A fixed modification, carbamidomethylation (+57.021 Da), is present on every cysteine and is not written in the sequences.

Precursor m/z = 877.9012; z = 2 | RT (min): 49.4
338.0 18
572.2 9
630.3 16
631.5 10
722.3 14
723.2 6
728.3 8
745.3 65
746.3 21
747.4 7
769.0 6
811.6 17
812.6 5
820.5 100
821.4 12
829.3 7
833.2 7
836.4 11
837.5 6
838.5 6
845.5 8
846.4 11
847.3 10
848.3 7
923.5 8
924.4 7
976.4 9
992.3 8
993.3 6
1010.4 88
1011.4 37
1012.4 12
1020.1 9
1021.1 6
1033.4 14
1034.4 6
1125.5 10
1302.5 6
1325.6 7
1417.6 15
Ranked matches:
- DASRSIDSSNPSAEYR | confident, 99%
Formula: C70H111N23O30
Error: +0.6 ppm
Explained intensity: 72%
Source protein: Uncharacterized HTH La-type RNA-binding protein C1527.03 (SPAC1527.03, Q9P6K0)
Taxon: Schizosaccharomyces pombe
Neutral mass: 1753.788 Da
Order not shown by the fragments: A2-R4, S5-I6, P11-E14, Y15-R16
Marked peaks: [(820.5, "y_15^2"), (1010.4, "y_9"), (745.3, "b_7"), (1011.4, "y_9 isotope"), (746.3, "b_7 isotope"), (338.0, "y_2"), (630.3, "b_6"), (1417.6, "b_14"), (1033.4, "b_10"), (722.3, "y_6"), (836.4, "y_7"), (1125.5, "y_10"), (923.5, "y_8"), (728.3, "b_7-NH3"), (992.3, "y_9-H2O"), (1325.6, "y_12"), (1034.4, "b_10 isotope"), (837.5, "y_7 isotope"), (723.2, "y_6 isotope")]

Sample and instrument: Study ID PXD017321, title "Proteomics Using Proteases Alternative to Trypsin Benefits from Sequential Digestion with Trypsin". Organism of origin: Schizosaccharomyces pombe OY26. The sample: strain: oy26; material: whole cell lysate; extract: in-gel digest with AspN. Digested with Asp-N. Data were collected with CID fragmentation on LTQ Orbitrap Elite. Fragment masses are of low resolution, good to about 0.5 m/z.